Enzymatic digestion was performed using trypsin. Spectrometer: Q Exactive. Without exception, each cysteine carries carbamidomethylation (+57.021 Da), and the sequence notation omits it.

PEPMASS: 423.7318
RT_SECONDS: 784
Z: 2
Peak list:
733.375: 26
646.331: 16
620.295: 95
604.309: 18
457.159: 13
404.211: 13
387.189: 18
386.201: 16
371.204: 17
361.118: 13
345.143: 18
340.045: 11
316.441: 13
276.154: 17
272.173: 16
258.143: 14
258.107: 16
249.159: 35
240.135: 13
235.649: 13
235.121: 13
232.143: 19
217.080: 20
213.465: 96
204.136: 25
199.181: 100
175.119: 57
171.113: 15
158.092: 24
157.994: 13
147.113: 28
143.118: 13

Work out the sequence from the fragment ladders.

Taking the precursor at m/z 423.7318 with its charge of 2+, we get a neutral mass of 845.449 Da.

We read the y series from the C-terminus, starting from water plus a proton (19.018):
y1 147.113: +128.095 = K
y2 276.154: +129.041 = E
y3 404.211: +128.057 = Q
y5 620.295: +216.084 = perhaps D + T, or E + S (order unknown)
y6 733.375: +113.080 = L/I
How far from the last y ion to MH+? 113.08 = L/I

Partial sequence: LL(216.084 Da)QEK. Leu and Ile weigh the same, so both are written L.

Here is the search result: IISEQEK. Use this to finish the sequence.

The gap of 216.084 is SE, calculated 216.075.
The whole peptide comes to 845.449 Da, against 845.449 measured.

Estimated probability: 0.98
Fragment assignments: 147.113 y1, 276.154 y2, 404.211 y3, 620.295 y5, 733.375 y6, 258.143 y2-H2O, 386.201 y3-H2O, 387.189 y3-NH3, 199.181 a2, 345.143 internal SEQ